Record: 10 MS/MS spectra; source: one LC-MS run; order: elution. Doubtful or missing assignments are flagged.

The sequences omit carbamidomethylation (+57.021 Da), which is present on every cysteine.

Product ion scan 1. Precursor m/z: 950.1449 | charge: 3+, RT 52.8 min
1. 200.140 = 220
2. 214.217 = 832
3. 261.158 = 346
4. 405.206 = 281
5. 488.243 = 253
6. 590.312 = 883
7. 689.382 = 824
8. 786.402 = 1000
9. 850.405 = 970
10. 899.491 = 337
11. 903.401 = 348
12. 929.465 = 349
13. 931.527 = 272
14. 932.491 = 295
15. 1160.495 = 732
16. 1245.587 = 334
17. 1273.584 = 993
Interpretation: QSREWTDEQLKAGQNIIGLQM(+15.99)GSNK picked at isotope +1 (strong, 85%)
Formula: C119H195N37O42S
Fragment matches: internal KA (200.140) | y(2) (261.158) | y(4) (405.206) | y(5)-CH4SO (488.243) | y(8) (850.405) | y(17)-H2O²⁺ (899.491) | b(7) (903.401) | b(9) (1160.495) | a(10) (1245.587) | b(10) (1273.584)

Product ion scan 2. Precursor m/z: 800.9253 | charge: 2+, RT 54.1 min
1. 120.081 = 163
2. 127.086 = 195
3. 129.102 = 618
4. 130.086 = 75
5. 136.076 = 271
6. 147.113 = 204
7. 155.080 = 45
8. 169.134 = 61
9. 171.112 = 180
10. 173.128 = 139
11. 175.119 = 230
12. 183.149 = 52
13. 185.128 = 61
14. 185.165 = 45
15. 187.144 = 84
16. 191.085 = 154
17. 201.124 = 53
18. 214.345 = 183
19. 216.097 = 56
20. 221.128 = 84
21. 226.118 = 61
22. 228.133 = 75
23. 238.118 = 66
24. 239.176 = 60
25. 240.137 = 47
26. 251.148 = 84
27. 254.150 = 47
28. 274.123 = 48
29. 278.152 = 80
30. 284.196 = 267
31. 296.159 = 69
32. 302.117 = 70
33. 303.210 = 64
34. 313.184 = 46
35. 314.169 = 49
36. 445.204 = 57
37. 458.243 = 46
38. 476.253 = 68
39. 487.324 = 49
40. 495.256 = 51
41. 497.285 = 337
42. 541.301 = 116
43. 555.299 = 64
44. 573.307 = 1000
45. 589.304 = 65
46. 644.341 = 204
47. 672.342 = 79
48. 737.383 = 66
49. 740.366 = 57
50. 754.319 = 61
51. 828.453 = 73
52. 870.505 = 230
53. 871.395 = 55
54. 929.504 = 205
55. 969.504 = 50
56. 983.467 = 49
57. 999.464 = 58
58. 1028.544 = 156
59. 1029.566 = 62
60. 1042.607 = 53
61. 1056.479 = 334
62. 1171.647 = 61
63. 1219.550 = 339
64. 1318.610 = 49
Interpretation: (+42.01)-MQKEITALAPPTMK (strong, 85%)
Formula: C70H121N17O21S2
Fragment matches: y(1)-H2O (129.102) | y(1)-NH3 (130.086) | y(1) (147.113) | a(2) (274.123) | y(2) (278.152) | internal PPT (296.159) | b(2) (302.117) | y(4)-H2O (458.243) | y(4) (476.253) | y(5)-H2O (555.299) | y(5) (573.307) | y(6) (644.341) | b(5) (672.342) | y(8) (828.453) | y(9) (929.504) | b(9) (1028.544) | y(10) (1042.607) | y(11) (1171.647)

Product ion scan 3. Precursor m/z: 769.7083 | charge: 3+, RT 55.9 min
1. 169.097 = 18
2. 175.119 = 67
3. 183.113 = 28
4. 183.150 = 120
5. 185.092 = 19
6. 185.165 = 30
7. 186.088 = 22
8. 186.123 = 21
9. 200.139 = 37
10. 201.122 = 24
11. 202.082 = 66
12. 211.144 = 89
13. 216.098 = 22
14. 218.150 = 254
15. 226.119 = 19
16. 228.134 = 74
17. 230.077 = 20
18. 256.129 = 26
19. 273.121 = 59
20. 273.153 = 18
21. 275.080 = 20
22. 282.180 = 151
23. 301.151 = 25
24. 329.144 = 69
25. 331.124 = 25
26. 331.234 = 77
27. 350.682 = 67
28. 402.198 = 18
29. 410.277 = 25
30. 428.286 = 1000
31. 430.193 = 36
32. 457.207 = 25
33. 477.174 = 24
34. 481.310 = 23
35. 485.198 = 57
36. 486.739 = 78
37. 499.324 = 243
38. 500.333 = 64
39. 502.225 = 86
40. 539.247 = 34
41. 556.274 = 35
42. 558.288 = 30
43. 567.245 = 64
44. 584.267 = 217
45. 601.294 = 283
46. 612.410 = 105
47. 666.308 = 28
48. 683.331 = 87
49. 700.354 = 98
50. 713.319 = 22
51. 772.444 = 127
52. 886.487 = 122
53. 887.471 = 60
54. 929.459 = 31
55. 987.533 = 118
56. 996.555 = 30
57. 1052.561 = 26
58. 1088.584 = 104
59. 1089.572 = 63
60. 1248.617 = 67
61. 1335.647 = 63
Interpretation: (+43.01)-KTDNVVSNASCTTNCLAPLAK (moderate, 65%); else K(+43.01)TDNVVSNASCTTNCLAPLAK (very weak, 20%)
The peaks do not settle the modification site.
Fragment matches (first sequence): internal AP (169.097) | internal PL-CO (183.150) | internal NA (186.088) | y(2)-H2O (200.139) | y(2)-NH3 (201.122) | internal SN (202.082) | internal PL (211.144) | internal TN (216.098) | y(2) (218.150) | internal DN (230.077) | b(2)-NH3 (256.129) | internal SNA (273.121) | b(2) (273.153) | internal NC (275.080) | internal LAP (282.180) | b(5)²⁺ (301.151) | internal DNV (329.144) | internal TDN (331.124) | y(3) (331.234) | b(6)²⁺ (350.682) | y(4)-H2O (410.277) | y(4) (428.286) | internal TDNV (430.193) | internal CTTN (477.174) | b(4)-NH3 (485.198) | b(9)²⁺ (486.739) | y(5) (499.324) | b(4) (502.225) | b(5)-NH3 (584.267) | b(5) (601.294) | y(6) (612.410) | b(6)-NH3 (683.331) | b(6) (700.354) | y(7) (772.444) | y(8) (886.487) | y(9) (987.533) | y(10) (1088.584) | y(11) (1248.617) | y(12) (1335.647)

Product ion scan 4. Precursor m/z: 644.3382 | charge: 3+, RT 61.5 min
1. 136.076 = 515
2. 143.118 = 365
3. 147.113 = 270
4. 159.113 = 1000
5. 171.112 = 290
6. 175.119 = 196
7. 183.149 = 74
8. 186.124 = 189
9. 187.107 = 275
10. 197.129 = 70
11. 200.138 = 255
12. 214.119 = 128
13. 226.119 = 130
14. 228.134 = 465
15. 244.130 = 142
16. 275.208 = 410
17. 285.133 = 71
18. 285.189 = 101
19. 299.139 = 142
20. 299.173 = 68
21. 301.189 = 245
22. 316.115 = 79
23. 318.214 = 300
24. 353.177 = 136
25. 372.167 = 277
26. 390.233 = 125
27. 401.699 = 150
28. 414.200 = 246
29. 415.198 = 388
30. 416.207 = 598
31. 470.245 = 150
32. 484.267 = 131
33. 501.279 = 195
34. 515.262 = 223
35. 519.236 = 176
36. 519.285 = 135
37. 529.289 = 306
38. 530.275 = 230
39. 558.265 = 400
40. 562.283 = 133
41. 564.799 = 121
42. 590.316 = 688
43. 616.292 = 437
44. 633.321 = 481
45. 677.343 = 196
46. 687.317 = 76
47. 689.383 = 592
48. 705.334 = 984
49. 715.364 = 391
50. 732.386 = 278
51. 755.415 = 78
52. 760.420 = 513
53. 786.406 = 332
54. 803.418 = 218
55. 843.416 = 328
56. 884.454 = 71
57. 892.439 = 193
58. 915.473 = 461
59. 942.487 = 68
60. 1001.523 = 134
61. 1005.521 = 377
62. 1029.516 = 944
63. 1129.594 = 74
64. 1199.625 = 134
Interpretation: SVYAHFPINVAVAEDK(+43.01)K (strong, 85%)
Formula: C88H135N23O26
Fragment matches: imm(Y) (136.076) | internal VA-CO (143.118) | y(1) (147.113) | a(2) (159.113) | internal VA (171.112) | internal NV-CO (186.124) | b(2) (187.107) | internal IN-CO (200.138) | internal NV (214.119) | internal IN (228.134) | internal HF (285.133) | y(2)-NH3 (301.189) | internal AED (316.115) | y(2) (318.214) | b(6)²⁺ (353.177) | internal YAH (372.167) | b(7)²⁺ (401.699) | b(9)²⁺ (515.262) | internal YAHF (519.236) | a(5) (530.275) | b(5) (558.265) | y(4) (562.283) | b(10)²⁺ (564.799) | y(5)-NH3 (616.292) | y(5) (633.321) | a(6) (677.343) | b(6)-H2O (687.317) | b(6) (705.334) | y(6)-NH3 (715.364) | y(6) (732.386) | y(7)-NH3 (786.406) | y(7) (803.418) | b(8) (915.473) | a(9) (1001.523) | b(9) (1029.516) | b(11) (1199.625)

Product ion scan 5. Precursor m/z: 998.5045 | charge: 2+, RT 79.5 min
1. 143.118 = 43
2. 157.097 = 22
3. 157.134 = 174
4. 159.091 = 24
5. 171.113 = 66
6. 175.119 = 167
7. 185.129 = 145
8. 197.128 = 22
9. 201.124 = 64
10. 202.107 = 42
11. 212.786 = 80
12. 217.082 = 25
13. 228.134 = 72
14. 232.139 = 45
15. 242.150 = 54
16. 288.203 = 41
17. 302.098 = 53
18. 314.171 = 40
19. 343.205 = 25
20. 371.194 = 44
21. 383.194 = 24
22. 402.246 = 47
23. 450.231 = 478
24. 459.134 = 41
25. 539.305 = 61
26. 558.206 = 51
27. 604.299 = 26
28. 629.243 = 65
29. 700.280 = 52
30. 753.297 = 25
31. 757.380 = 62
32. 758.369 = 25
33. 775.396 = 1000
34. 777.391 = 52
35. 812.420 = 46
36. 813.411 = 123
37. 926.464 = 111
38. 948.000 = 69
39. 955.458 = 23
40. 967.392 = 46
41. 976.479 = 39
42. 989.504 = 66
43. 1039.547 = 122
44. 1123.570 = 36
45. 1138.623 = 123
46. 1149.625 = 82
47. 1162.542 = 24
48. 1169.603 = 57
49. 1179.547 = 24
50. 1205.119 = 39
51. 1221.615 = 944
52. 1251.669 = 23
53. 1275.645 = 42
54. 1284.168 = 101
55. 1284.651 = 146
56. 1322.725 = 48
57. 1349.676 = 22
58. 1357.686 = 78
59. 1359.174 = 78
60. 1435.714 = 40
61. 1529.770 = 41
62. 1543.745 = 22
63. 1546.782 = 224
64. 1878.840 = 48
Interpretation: no reliable match

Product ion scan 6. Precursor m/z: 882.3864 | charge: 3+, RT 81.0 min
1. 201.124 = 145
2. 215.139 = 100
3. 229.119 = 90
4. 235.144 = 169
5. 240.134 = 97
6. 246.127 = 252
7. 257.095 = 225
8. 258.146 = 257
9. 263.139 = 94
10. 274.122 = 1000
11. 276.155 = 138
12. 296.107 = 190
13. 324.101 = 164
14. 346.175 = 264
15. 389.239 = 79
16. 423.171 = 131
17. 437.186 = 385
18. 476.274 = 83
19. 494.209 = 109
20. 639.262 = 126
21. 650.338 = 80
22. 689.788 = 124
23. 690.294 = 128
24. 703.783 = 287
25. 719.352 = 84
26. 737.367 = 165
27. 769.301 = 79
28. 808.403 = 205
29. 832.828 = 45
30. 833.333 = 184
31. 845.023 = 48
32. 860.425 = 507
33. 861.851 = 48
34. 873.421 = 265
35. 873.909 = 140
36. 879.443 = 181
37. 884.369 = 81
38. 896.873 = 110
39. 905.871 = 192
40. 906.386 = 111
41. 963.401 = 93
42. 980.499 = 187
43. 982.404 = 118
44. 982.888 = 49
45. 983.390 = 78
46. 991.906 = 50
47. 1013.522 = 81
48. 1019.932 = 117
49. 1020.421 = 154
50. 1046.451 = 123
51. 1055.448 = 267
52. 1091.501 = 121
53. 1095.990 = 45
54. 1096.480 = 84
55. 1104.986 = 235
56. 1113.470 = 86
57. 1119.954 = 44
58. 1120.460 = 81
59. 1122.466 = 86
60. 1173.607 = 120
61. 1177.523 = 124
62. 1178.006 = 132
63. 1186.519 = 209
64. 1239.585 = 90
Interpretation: not identified

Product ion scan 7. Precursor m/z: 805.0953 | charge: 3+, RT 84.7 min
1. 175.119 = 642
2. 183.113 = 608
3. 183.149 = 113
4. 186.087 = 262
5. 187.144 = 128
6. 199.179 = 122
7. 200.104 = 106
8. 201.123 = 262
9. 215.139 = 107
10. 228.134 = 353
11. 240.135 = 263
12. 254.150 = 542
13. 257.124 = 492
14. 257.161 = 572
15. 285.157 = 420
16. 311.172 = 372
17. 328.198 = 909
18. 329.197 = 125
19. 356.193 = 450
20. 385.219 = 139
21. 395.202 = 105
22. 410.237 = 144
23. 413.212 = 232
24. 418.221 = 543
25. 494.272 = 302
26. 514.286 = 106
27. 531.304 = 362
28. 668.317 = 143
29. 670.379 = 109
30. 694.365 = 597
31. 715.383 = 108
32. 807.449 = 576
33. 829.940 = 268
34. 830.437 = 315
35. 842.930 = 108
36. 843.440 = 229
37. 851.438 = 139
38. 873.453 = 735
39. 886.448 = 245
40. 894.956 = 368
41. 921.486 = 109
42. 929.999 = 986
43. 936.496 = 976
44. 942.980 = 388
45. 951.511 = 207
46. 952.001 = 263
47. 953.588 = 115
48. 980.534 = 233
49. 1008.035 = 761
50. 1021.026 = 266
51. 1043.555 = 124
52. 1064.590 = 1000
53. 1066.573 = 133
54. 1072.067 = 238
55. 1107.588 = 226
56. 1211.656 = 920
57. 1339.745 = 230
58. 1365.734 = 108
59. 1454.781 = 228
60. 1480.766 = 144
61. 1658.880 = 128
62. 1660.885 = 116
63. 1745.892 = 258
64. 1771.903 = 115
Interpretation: no peptide assigned

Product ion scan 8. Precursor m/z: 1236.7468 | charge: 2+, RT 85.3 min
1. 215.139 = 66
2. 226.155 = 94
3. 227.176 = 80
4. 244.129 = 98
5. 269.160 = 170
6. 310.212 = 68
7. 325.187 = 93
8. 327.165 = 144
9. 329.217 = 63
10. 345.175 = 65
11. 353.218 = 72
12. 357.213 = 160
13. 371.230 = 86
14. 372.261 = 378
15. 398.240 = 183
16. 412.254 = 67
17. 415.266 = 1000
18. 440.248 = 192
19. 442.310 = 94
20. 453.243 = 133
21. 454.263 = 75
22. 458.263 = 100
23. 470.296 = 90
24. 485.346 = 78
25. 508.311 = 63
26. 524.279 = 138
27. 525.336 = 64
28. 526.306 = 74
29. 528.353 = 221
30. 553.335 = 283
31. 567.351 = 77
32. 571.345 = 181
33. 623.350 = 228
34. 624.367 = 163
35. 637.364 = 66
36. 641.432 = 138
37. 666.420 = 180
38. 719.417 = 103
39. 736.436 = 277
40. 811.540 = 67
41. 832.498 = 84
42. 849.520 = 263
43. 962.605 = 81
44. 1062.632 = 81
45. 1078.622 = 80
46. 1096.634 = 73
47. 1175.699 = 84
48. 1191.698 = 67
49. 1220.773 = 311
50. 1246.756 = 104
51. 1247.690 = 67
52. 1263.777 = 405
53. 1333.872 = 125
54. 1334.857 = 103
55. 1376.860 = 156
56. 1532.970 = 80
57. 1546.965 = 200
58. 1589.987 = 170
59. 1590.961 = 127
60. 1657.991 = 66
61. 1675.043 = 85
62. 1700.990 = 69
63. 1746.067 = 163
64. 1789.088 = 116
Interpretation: LLSGVTIAQGGVLPNIQAVLLPK(+43.01)K (strong, 90%)
Formula: C113H198N30O31
Fragment matches: internal TI (215.139) | b(2) (227.176) | internal SGV (244.129) | internal PK(+43.01) (269.160) | internal VLP (310.212) | internal LPN (325.187) | internal SGVT (345.175) | b(4)-H2O (353.218) | internal LSGV (357.213) | b(4) (371.230) | y(3)-NH3 (398.240) | internal IQAV (412.254) | y(3) (415.266) | internal PNIQ (453.243) | b(5) (470.296) | internal PNIQA (524.279) | y(4) (528.353) | b(6)-H2O (553.335) | b(6) (571.345) | internal PNIQAV (623.350) | y(5) (641.432) | b(7)-H2O (666.420) | y(7) (811.540) | b(12)-H2O (1078.622) | b(12) (1096.634) | b(13)-H2O (1191.698) | y(11)-NH3 (1246.756) | y(11) (1263.777) | y(12) (1376.860) | y(14) (1532.970) | y(15) (1589.987) | y(16)-NH3 (1700.990) | y(17) (1789.088)

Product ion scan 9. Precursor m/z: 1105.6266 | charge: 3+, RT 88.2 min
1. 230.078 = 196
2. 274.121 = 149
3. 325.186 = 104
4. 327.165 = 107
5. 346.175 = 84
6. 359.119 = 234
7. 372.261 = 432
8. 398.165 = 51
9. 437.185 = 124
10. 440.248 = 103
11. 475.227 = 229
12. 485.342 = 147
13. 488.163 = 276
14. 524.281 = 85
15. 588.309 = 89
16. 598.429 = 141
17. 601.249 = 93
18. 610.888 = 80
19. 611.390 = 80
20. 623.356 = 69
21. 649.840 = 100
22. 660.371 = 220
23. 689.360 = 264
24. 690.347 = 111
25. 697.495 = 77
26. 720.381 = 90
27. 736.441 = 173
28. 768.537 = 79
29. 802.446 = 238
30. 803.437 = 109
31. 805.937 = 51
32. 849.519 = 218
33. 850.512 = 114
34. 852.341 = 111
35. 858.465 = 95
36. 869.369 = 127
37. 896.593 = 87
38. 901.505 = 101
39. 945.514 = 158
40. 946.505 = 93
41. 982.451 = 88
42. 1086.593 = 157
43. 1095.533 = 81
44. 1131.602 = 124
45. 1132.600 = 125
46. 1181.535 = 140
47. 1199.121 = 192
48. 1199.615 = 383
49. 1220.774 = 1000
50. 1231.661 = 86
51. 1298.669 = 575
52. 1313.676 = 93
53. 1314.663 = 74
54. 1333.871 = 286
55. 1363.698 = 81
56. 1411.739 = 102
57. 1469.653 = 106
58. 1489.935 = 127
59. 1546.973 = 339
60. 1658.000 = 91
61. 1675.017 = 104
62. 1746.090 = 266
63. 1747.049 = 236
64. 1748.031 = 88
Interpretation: no confident match

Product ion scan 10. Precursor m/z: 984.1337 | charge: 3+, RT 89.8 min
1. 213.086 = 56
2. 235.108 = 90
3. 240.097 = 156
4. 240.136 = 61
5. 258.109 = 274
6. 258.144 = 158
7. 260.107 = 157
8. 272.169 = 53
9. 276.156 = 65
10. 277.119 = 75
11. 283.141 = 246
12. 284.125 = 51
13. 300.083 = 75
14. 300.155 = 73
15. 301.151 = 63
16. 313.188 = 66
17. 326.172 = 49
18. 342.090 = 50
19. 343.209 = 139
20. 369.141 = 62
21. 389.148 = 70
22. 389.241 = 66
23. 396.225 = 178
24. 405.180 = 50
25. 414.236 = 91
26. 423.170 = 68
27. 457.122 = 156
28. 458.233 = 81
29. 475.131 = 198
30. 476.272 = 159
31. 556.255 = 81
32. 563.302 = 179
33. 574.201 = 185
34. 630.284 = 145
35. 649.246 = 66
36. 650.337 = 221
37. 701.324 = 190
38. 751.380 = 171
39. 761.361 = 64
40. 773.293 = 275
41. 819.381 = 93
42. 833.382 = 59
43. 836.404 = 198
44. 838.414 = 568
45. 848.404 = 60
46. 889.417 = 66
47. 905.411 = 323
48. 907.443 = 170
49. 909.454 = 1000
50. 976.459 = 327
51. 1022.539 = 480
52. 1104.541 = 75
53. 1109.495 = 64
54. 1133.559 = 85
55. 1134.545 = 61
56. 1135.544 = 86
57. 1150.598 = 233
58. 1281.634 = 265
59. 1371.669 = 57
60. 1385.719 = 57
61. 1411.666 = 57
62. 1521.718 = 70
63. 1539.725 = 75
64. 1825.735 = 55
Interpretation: EK(+42.01)LCYVALDFDQEM(+15.99)QIASTSSSLEK (moderate, 65%); else (+42.01)-EKLCYVALDFDQEM(+15.99)QIASTSSSLEK (very weak, 15%)
The peaks do not settle the modification site.
Fragment matches (first sequence): internal QE-H2O (240.097) | internal QE (258.109) | y(2)-H2O (258.144) | y(2) (276.156) | b(2) (300.155) | internal QIA (313.188) | y(3) (389.241) | internal CYV (423.170) | y(4) (476.272) | y(5) (563.302) | y(6) (650.337) | y(7) (751.380) | y(8) (838.414) | b(7)-NH3 (889.417) | y(9) (909.454) | y(10) (1022.539) | y(11)-NH3 (1133.559) | b(9) (1134.545) | b(9)+i (1135.544) | y(11) (1150.598) | b(10) (1281.634)

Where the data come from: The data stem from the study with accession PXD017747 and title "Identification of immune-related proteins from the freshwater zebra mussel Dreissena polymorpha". Sample organism: Dreissena polymorpha. The proteins were cleaved with trypsin. Measured on Q Exactive HF.